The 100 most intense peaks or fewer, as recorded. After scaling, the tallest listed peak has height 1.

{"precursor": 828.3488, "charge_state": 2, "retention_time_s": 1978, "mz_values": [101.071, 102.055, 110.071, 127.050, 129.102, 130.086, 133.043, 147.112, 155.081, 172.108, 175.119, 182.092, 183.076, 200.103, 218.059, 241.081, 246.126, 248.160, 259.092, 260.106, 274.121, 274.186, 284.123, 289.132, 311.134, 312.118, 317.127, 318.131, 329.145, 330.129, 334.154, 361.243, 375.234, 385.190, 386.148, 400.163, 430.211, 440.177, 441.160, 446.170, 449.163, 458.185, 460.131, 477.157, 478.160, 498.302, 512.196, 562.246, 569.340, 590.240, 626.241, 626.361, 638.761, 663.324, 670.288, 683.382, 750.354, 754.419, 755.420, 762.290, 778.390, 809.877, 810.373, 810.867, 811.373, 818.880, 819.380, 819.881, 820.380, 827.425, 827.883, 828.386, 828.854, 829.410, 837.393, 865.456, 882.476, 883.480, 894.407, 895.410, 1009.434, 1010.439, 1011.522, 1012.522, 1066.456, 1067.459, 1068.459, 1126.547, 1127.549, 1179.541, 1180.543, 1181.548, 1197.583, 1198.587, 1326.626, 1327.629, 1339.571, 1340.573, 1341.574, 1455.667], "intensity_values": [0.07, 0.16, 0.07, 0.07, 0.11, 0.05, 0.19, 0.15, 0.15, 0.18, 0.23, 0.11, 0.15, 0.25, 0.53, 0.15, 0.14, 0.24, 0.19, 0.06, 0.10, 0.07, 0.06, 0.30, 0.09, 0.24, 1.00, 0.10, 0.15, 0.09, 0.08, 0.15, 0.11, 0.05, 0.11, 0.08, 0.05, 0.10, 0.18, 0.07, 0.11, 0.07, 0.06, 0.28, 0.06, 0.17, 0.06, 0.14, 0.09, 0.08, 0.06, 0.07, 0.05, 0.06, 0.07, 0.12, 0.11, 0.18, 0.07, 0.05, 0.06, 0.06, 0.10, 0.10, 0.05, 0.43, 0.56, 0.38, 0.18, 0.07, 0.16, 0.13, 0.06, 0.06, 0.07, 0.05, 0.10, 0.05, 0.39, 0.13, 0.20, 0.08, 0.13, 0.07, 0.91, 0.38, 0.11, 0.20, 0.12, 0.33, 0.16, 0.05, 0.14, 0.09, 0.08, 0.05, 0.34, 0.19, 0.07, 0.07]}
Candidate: C[Carbamidomethyl]GVC[Carbamidomethyl]LGDGSSC[Carbamidomethyl]QTVR [99%]
Error: -1.9 ppm | Share of listed intensity explained: 53% | Cleavages seen: 12 of 14 | Protein match: A disintegrin and metalloproteinase with thrombospondin motifs 12 (ADAMTS12, P58397) | Location: 691-705 | Precursor neutral mass: 1654.683 Da
Ion assignments: 175.119 y1, 274.186 y2, 375.234 y3, 663.324 y5, 750.354 y6, 837.393 y7, 894.407 y8, 1009.434 y9, 1066.456 y10, 1179.541 y11, 1339.571 y12, 670.288 y12^2, 218.059 b2, 317.127 b3, 477.157 b4, 590.240 b5, 762.290 b7, 819.380 y7-H2O, 133.043 a1, 289.132 a3, 449.163 a4, 562.246 a5, 246.126 int. C[Carbamidomethyl]L-CO, 260.106 int. VC[Carbamidomethyl], 274.121 int. C[Carbamidomethyl]L, 430.211 int. GVC[Carbamidomethyl]L, 446.170 int. C[Carbamidomethyl]LGD, 101.071 imm(Q), 318.131 b3 M+1, 478.160 b4 M+1, 820.380 y7-H2O M+1, 895.410 y8 M+1, 1010.439 y9 M+1, 1067.459 y10 M+1, 1068.459 y10 M+2, 1180.543 y11 M+1, 1181.548 y11 M+2, 1340.573 y12 M+1, 1341.574 y12 M+2

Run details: The biological material was derived from Homo sapiens. Experimental condition: method: strong cation exchange fractionation; extract: strong cation exchange peptide fraction; fraction: SCX fraction 3. Digest: trypsin. Fragmentation was carried out by HCD.